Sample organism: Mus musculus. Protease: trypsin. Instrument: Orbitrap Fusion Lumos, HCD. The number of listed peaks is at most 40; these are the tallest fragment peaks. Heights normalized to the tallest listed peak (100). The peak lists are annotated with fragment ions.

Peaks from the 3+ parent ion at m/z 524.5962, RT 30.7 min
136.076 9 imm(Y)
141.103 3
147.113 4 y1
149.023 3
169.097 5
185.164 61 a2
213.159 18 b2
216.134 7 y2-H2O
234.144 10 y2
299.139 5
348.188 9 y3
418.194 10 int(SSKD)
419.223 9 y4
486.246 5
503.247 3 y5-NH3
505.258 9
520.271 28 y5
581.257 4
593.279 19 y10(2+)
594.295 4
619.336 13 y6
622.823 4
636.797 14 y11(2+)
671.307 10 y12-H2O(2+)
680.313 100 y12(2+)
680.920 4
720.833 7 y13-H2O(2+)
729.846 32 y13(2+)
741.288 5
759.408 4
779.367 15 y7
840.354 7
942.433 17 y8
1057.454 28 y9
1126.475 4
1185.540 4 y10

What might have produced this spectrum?
IVSSKDYC(cam)VTANSK
Probability correct: 99%

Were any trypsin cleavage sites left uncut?
Count: 1. Location: after K5.

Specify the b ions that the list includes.
b2.

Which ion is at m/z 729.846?
Ion: y13(2+). m/z: 729.846. Corresponds to the last 13 residues (VSSKDYCVTANSK), charge 2+.